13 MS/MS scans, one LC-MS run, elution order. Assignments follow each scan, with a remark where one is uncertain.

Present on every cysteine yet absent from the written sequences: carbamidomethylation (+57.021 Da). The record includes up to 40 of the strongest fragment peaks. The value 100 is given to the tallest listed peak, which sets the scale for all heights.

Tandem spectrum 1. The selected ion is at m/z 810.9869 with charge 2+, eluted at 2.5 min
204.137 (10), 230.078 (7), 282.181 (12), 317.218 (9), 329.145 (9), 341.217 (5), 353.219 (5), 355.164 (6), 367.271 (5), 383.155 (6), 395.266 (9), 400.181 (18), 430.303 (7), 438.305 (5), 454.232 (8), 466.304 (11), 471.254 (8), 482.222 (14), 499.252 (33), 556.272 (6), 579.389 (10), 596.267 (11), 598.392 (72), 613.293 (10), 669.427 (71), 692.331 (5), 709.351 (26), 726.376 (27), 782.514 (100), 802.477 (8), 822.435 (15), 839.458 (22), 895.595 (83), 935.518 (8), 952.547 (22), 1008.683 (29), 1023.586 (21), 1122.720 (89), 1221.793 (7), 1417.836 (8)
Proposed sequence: AVDNVNLIIAPALIGK - 0.99
Mass error: -1.1 ppm; Matched intensity: 93%; Order not fixed by the main ion series: A1-N4, P11-A12, G15-K16
Annotated peaks: y2 (204.137) | y3 (317.218) | y4 (430.303) | y6 (598.392) | y7 (669.427) | y8 (782.514) | y9 (895.595) | y10 (1008.683) | y11 (1122.720) | y12 (1221.793) | b4 (400.181) | b5 (499.252) | b6 (613.293) | b7 (726.376) | b8 (839.458) | b9 (952.547) | b10 (1023.586) | b14 (1417.836) | b4-17 (383.155) | b5-17 (482.222) | b6-17 (596.267) | b7-17 (709.351) | b8-17 (822.435) | b9-17 (935.518) | a5 (471.254) | precursor-17(2+) (802.477) | internal DN (230.078) | internal IAP (282.181) | internal VDN (329.145) | internal NLI (341.217) | internal IAPA (353.219) | internal IIAP (395.266)

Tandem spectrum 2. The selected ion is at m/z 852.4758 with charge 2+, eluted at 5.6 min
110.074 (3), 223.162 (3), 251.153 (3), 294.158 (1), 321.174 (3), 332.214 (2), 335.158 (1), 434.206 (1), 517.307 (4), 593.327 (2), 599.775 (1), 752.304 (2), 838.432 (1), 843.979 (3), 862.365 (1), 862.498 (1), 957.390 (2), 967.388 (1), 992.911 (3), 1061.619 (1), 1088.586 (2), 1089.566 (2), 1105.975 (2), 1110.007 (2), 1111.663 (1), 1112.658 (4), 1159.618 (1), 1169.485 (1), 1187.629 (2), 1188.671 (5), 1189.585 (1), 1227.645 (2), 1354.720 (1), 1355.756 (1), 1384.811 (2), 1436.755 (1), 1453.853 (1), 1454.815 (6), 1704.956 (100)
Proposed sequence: HIVQDLRPEVPVSSK - 0.90
Mass error: +0.3 ppm; Matched intensity: 15%; Order not fixed by the main ion series: H1-I2, Q4-D5, L6-R7, P8-E9, P11-V12, S13-K15
Annotated peaks: y3 (321.174) | y5 (517.307) | y10 (1111.663) | y12 (1354.720) | b2 (251.153) | b7 (862.498) | b9 (1088.586) | b10 (1187.629) | y13-17 (1436.755) | b3-18 (332.214) | precursor-17(2+) (843.979) | Imm-H (110.074)

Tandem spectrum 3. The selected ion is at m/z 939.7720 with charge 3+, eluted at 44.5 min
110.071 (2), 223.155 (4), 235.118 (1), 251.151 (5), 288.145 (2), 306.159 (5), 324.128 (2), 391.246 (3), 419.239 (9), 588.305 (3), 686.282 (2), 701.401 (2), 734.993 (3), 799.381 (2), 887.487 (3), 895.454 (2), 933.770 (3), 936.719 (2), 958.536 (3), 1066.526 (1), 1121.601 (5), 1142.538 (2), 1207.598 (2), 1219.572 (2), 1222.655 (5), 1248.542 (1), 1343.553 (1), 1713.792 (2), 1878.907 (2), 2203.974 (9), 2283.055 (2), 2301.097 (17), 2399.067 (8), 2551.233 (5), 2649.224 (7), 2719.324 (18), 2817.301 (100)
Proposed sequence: APHLPGNQNNESTHTYASVIGSSLS(ph)R - 0.35 / APHLPGNQNNESTHTYASVIGSS(ph)LSR - 0.30 / APHLPGNQNNESTHTYASVIGS(ph)SLSR - 0.20
The doubt is over which residue is modified.
Annotated peaks for the leading candidate: y6 (686.282) | y7 (799.381) | y11 (1219.572) | y22 (2399.067) | y24 (2649.224) | b3 (306.159) | b4 (419.239) | b20(2+) (1066.526) | y6-98 (588.305) | y7-98 (701.401) | y9-98 (887.487) | y10-98 (958.536) | y11-98 (1121.601) | y12-98 (1222.655) | y22-98 (2301.097) | y23-98(2+) (1207.598) | y24-98 (2551.233) | b3-18 (288.145) | a4 (391.246) | precursor-18(3+) (933.770) | precursor (2817.301) | Imm-H (110.071)

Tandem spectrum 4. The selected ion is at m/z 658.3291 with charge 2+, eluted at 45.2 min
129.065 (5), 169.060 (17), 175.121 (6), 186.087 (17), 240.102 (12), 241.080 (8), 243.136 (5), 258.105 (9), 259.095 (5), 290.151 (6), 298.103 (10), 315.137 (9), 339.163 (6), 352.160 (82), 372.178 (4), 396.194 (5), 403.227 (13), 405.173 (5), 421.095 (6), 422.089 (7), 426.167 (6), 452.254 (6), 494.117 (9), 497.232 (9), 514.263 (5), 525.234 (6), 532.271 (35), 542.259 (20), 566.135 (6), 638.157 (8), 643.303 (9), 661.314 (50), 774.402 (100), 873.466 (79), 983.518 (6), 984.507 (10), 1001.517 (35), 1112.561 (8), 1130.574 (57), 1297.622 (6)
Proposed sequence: GQEQVLEELDR - 0.99
Mass error: +1.6 ppm; Matched intensity: 73%; Order not fixed by the main ion series: G1-Q2
Annotated peaks: y1 (175.121) | y2 (290.151) | y3 (403.227) | y4 (532.271) | y5 (661.314) | y6 (774.402) | y7 (873.466) | y8 (1001.517) | y9 (1130.574) | b2 (186.087) | b5 (542.259) | y4-18 (514.263) | y5-18 (643.303) | y8-18 (983.518) | y8-17 (984.507) | y9-18 (1112.561) | b2-17 (169.060) | b3-17 (298.103) | b4-17 (426.167) | b5-17 (525.234) | internal EE-18 (241.080) | internal LE (243.136) | internal EE (259.095) | internal LEE (372.178)

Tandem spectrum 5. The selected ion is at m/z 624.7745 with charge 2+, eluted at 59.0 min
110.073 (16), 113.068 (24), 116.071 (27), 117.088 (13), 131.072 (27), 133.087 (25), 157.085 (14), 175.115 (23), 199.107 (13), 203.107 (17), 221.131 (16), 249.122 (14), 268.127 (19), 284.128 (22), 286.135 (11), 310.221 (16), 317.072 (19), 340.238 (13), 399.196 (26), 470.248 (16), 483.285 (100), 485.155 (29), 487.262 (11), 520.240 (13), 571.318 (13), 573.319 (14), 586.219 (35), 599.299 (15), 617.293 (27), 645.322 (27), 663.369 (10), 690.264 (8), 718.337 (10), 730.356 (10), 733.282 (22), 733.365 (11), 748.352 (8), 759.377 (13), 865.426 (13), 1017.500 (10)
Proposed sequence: VSDLTFTTST(ph)P - 0.80 / VSDLTFTTS(ph)TP - 0.15
The doubt is over which residue is modified.
Annotated peaks for the leading candidate: y1 (116.071) | y4 (485.155) | y5 (586.219) | y6 (733.282) | b8 (865.426) | y2-98 (199.107) | y3-98 (286.135) | b3-18 (284.128) | b6-18 (645.322)

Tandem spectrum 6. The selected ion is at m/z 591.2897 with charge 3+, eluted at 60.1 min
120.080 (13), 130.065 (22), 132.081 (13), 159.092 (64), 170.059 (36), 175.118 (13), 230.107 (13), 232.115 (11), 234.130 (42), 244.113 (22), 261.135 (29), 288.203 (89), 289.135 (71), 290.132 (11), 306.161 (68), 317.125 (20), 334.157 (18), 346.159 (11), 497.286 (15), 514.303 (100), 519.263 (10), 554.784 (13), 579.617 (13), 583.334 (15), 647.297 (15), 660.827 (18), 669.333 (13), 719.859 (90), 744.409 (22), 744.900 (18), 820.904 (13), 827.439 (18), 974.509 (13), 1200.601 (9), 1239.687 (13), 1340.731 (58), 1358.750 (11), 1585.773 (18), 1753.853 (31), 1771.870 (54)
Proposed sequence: WFTQTASLRS(ph)PEIR - 0.85 / WFTQTAS(ph)LRSPEIR - 0.15
The doubt is over which residue is modified.
Mass error: +1.0 ppm; Matched intensity: 59%; Order not fixed by the main ion series: Q4-T5, S7-S10, P11-E12
Annotated peaks for the leading candidate: y1 (175.118) | y2 (288.203) | y4 (514.303) | y8(2+) (519.263) | y9(2+) (554.784) | y11(2+) (669.333) | y12(2+) (719.859) | y13 (1585.773) | b2 (334.157) | y11-98 (1239.687) | y11-17(2+) (660.827) | y12-98 (1340.731) | y13-98(2+) (744.409) | a2 (306.161) | precursor (1771.870) | Imm-F (120.080) | Imm-W (159.092)

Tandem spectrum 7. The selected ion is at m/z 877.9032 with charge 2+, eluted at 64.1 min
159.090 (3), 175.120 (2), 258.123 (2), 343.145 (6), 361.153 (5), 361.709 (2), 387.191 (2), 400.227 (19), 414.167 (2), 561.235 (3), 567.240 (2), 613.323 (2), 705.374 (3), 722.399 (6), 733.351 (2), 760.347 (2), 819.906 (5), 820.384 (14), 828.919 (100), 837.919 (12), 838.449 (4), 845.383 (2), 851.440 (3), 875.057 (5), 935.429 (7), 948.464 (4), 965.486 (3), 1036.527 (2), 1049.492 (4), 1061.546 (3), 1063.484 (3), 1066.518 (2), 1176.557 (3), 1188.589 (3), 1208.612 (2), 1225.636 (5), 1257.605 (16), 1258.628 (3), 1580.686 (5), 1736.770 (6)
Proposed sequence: SSWAFLNEPRS(ph)PQR - 0.99
Mass error: -1.1 ppm; Matched intensity: 76%; Order not fixed by the main ion series: S1-W3, A4-F5, N7-E8, P9-R10, P12-Q13
Annotated peaks: y1 (175.120) | y3 (400.227) | y4 (567.240) | y6 (820.384) | y8 (1063.484) | y9 (1176.557) | b3 (361.153) | b8 (935.429) | b10 (1188.589) | b13 (1580.686) | y6-98 (722.399) | y7-98 (851.440) | y8-98 (965.486) | y10-98 (1225.636) | y10-98(2+) (613.323) | b3-18 (343.145) | b5-18 (561.235) | b11-98 (1257.605) | precursor-98(2+) (828.919) | internal WA (258.123) | Imm-W (159.090)

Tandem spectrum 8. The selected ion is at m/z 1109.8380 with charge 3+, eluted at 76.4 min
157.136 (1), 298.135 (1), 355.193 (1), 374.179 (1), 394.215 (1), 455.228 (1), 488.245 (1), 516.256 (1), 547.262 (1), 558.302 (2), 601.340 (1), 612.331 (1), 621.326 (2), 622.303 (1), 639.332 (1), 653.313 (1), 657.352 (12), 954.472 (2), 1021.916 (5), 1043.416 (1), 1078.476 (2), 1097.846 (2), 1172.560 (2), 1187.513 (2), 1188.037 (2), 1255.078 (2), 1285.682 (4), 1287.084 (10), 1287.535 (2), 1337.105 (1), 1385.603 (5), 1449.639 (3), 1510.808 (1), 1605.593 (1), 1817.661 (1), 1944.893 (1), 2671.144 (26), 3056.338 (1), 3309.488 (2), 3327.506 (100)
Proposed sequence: ALSTGQVPAEFALPKPDTNM(ox)AEAS(ph)EEAEAEK - 0.75 / ALSTGQVPAEFALPKPDT(ph)NM(ox)AEASEEAEAEK - 0.10
The doubt is over which residue is modified.
Annotated peaks for the leading candidate: y5 (547.262) | y14 (1605.593) | y16 (1817.661) | y18(2+) (1021.916) | y19(2+) (1078.476) | y21(2+) (1187.513) | y23(2+) (1287.535) | y24 (2671.144) | y25(2+) (1385.603) | y26(2+) (1449.639) | y28 (3056.338) | b7 (657.352) | b10 (954.472) | b13 (1285.682) | b15 (1510.808) | y24-98(2+) (1287.084) | b4-18 (355.193) | a2 (157.136) | precursor (3327.506)

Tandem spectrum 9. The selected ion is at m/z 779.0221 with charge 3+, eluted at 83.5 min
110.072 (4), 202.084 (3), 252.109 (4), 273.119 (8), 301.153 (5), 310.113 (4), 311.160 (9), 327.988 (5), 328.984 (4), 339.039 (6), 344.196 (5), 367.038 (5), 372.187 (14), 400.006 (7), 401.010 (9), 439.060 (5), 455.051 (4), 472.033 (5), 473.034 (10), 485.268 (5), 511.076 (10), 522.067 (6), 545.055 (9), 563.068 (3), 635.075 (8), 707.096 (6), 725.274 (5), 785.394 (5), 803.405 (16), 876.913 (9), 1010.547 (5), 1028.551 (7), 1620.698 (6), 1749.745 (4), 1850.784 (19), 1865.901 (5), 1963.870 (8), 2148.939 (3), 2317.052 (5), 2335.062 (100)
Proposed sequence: VSNAITEGCAHS(ph)PKPTYGHTK - 0.90
Mass error: -0.8 ppm; Matched intensity: 62%; Order not fixed by the main ion series: V1-S2, G8-S12, P13-K14, P15-K21
Annotated peaks: y7 (803.405) | y9 (1028.551) | y14 (1620.698) | y15 (1749.745) | y16 (1850.784) | y17 (1963.870) | y19 (2148.939) | b3 (301.153) | b4 (372.187) | b5 (485.268) | y7-18 (785.394) | y9-18 (1010.547) | y16-98(2+) (876.913) | y17-98 (1865.901) | precursor (2335.062) | internal SNA (273.119) | Imm-H (110.072)

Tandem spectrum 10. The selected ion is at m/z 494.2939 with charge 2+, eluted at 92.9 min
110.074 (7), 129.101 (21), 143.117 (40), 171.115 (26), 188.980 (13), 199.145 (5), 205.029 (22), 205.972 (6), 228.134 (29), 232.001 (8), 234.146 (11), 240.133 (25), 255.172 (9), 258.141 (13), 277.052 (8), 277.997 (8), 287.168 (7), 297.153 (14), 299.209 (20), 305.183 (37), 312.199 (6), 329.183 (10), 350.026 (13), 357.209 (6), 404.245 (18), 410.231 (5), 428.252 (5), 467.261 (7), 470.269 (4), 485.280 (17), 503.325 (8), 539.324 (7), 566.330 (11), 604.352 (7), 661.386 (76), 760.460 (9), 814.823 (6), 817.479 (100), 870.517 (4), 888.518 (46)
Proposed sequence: VAGVGTVVASK - 0.99
Mass error: -2.8 ppm; Matched intensity: 68%; Order not fixed by the main ion series: G5-T6, S10-K11
Annotated peaks: y2 (234.146) | y3 (305.183) | y4 (404.245) | y5 (503.325) | y7 (661.386) | y8 (760.460) | y9 (817.479) | y10 (888.518) | b2 (171.115) | b3 (228.134) | b6 (485.280) | y1-18 (129.101) | y3-18 (287.168) | y10-18 (870.517) | b6-18 (467.261) | b7-18 (566.330) | a2 (143.117) | internal VV (199.145)

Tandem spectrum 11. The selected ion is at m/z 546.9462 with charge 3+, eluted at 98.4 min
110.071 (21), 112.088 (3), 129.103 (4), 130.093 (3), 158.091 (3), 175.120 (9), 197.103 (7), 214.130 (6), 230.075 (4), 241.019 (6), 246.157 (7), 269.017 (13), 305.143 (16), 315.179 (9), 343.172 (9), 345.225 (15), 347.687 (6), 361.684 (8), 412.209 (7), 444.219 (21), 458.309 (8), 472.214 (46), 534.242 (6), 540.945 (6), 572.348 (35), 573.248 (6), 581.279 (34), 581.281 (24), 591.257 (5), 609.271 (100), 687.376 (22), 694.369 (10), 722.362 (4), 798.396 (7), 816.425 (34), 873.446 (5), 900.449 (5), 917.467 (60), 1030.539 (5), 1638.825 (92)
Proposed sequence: GREEHITEDNLVAR - 0.99
Mass error: +2.8 ppm; Matched intensity: 89%; Order not fixed by the main ion series: G1-R2
Annotated peaks: y1 (175.120) | y2 (246.157) | y3 (345.225) | y4 (458.309) | y5 (572.348) | y6 (687.376) | y7 (816.425) | y8 (917.467) | y9 (1030.539) | b2 (214.130) | b3 (343.172) | b4 (472.214) | b5 (609.271) | b5(2+) (305.143) | b6 (722.362) | b6(2+) (361.684) | b7(2+) (412.209) | b9(2+) (534.242) | b10(2+) (591.257) | y1-17 (158.091) | y7-18 (798.396) | y8-17 (900.449) | b2-17 (197.103) | a3 (315.179) | a4 (444.219) | a5 (581.279) | precursor-18(3+) (540.945) | precursor (1638.825) | Imm-H (110.071) | Imm-R-17 (112.088)

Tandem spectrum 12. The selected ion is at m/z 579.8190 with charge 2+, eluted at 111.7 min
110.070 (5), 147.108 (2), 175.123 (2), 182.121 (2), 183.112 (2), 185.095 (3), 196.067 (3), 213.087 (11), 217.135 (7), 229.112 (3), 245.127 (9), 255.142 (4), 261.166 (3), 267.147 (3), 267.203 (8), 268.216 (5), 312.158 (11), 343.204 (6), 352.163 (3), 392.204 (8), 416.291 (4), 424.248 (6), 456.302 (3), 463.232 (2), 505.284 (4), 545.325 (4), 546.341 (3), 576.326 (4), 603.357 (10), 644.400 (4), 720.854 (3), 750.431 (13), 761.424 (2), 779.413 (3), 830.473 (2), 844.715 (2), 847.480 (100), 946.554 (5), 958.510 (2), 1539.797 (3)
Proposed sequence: DPVPFFLAPR - 0.99
Mass error: +0.1 ppm; Matched intensity: 68%; Order not fixed by the main ion series: D1-P2, F6-L7, A8-R10
Annotated peaks: y3 (343.204) | y5 (603.357) | y6 (750.431) | y7 (847.480) | y7(2+) (424.248) | y8 (946.554) | b2 (213.087) | b3 (312.158) | y2-17 (255.142) | a2 (185.095) | internal PF-28 (217.135) | internal PF (245.127) | internal PFFL (505.284)

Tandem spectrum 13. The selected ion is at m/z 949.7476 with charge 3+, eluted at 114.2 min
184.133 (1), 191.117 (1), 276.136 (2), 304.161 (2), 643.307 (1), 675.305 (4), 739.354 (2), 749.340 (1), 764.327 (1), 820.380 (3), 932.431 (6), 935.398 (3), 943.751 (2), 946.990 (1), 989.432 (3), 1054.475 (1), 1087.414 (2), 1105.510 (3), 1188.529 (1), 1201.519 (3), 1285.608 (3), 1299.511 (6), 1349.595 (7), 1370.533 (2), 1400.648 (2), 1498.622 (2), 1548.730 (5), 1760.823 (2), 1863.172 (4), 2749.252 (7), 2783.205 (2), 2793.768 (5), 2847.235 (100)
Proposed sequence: AFGASSAGDRS(ph)PDAKPM(ox)GLDAQTSEER - 0.70 / AFGAS(ph)SAGDRSPDAKPM(ox)GLDAQTSEER - 0.10 / AFGASS(ph)AGDRSPDAKPM(ox)GLDAQTSEER - 0.10
The doubt is over which residue is modified.
Annotated peaks for the leading candidate: y2 (304.161) | y6 (749.340) | y7 (820.380) | y8 (935.398) | y10 (1105.510) | y12 (1349.595) | y12(2+) (675.305) | y13(2+) (739.354) | y14 (1548.730) | y16 (1760.823) | b3 (276.136) | b9 (764.327) | b11 (1087.414) | b13 (1299.511) | b14 (1370.533) | b15 (1498.622) | y12-64 (1285.608) | y12-64(2+) (643.307) | b11-98 (989.432) | b13-98 (1201.519) | b15-98 (1400.648) | a2 (191.117) | precursor-18(3+) (943.751) | precursor (2847.235)

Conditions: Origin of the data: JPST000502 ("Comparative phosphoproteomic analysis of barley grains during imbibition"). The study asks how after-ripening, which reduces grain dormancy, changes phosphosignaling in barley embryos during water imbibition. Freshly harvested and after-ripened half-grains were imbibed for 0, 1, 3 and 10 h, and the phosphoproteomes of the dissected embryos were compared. The sample: organism: Hordeum vulgare; strain: Golden Promise; material: embryo; extract: phosphopeptide enrichment (HAMMOC, titania). The proteins underwent trypsin digestion. Mass spectrometer: TripleTOF 5600.